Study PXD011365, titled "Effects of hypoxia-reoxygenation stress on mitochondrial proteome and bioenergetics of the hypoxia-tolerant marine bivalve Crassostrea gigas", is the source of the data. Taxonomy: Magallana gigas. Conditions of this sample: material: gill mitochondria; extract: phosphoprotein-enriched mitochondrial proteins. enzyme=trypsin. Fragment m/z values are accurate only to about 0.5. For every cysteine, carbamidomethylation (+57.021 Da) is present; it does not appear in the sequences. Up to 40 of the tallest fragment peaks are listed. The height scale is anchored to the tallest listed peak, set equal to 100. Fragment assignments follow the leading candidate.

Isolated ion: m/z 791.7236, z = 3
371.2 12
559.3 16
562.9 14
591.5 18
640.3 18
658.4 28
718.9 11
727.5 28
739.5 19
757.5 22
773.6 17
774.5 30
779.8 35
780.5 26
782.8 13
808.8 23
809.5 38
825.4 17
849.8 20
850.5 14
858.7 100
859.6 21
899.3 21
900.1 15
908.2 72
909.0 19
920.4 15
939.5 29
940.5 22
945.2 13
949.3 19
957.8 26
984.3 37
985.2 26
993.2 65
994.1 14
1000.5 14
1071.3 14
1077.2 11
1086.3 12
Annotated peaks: 858.7 -> y15^2+; 908.2 -> y16^2+; 993.2 -> y18^2+; 939.5 -> y8; 658.4 -> b7; 727.5 -> y13^2+; 957.8 -> y17^2+; 808.8 -> y14^2+; 757.5 -> b8; 940.5 -> y8 isotope; 739.5 -> b8-H2O; 640.3 -> b7-H2O; 591.5 -> y5; 825.4 -> y7; 559.3 -> b6; 920.4 -> b9; 562.9 -> y10^2+; 1086.3 -> y20^2+; 371.2 -> b4-H2O
Suggested sequence: DSSVAVVVYDITNANSFQQTSK [99%]
Formula: C102H161N27O38 | Theoretical neutral mass: 2372.1496 Da | Precursor mass error: -0.3 ppm | Intensity explained: 57% | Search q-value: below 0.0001 | Measured neutral mass: 2372.149 Da | Residues whose order the peaks leave open: D1-S2, S3-V4, D10-T12, N13-A14, S16-F17, Q18-K22